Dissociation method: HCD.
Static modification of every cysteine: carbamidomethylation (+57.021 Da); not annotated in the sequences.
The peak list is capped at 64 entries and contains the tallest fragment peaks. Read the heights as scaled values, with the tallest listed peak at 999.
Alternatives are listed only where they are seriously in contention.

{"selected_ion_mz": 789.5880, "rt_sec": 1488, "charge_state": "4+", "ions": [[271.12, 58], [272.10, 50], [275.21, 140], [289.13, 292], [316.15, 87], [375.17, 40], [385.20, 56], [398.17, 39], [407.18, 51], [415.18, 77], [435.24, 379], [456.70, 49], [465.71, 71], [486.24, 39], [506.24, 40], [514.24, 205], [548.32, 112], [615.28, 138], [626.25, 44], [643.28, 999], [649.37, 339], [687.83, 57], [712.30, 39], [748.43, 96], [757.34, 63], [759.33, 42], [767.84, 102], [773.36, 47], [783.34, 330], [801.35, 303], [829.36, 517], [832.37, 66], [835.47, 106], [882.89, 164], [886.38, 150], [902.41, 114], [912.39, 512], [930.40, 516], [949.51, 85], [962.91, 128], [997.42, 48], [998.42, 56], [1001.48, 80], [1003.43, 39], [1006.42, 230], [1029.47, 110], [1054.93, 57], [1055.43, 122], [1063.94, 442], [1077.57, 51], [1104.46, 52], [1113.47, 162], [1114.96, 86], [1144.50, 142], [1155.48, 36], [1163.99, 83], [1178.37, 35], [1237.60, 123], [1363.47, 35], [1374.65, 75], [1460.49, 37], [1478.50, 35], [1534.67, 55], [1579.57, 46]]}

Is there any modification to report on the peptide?
No reportable modification.

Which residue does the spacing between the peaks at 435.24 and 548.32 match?
A gap of 113.08 fits leucine or isoleucine (L/I), residue mass 113.08.

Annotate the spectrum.
275.21 (y2), 435.24 (y3), 548.32 (y4), 649.37 (y5), 748.43 (y6), 835.47 (y7), 949.51 (y8), 1077.57 (y9), 1237.60 (y10), 1374.65 (y11), 687.83 (y11++), 767.84 (y12++), 832.37 (y13++), 882.89 (y14++), 962.91 (y15++), 1006.42 (y16++), 1063.94 (y17++), 1113.47 (y18++), 1163.99 (y19++), 385.20 (b3), 514.24 (b4), 643.28 (b5), 829.36 (b6), 415.18 (b6++), 930.40 (b7), 465.71 (b7++), 1029.47 (b8), 1144.50 (b9), 759.33 (y12-NH3++), 997.42 (y16-H2O++), 1054.93 (y17-H2O++), 1055.43 (y17-NH3++), 1104.46 (y18-H2O++), 1155.48 (y19-NH3++), 626.25 (b5-NH3), 912.39 (b7-H2O), 456.70 (b7-H2O++), 506.24 (b8-H2O++), 486.24 (a4), 615.28 (a5), 902.41 (a7), 1001.48 (a8), 289.13 (internal CK), 316.15 (internal TVD), 375.17 (internal TIC)

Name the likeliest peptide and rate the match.
1. RNNEEWTVDSCTECHCQNSVTICKK (very strong, 99%)

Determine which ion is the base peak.
The peak at m/z 643.28 is assigned to b5, which represents the first 5 residues (RNNEE), charge 1+.